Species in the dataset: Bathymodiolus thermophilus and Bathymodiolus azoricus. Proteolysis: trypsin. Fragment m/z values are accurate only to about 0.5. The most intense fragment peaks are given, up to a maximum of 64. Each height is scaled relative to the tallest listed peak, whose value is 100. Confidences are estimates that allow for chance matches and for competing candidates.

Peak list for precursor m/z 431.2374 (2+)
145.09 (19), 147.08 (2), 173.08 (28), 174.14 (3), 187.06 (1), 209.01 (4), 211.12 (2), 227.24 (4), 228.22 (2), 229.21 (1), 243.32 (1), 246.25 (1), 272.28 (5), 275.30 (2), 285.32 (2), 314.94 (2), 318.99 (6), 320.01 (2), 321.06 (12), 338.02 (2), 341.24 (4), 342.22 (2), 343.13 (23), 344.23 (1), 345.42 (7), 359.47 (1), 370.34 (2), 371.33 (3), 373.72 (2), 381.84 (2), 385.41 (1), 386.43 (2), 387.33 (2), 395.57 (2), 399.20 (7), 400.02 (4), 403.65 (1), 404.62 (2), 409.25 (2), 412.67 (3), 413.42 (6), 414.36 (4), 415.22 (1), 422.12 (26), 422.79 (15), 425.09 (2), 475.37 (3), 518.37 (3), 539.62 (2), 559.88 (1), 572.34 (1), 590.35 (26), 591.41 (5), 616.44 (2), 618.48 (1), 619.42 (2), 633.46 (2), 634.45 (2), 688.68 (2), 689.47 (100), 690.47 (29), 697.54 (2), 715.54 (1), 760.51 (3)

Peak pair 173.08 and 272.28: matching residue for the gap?
Gap of 99.20 observed, consistent with residue mass 99.07 for valine (V).

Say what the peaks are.
a2 (145.09), y1 (147.08), b2 (173.08), b3 (272.28), y6²⁺ (345.42), precursor-H2O²⁺ (422.12), y4 (475.37), y5 (590.35), y5 13C (591.41), y6 (689.47), y6 13C (690.47), y7 (760.51)

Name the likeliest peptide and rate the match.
{"TAVDQTVK": 0.98}

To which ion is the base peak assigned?
The annotation at m/z 689.47 is y6, which stands for the last 6 residues (VDQTVK), charge 1+.

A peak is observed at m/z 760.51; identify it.
The ion at m/z 760.51 is y7, corresponding to the last 7 residues (AVDQTVK), charge 1+.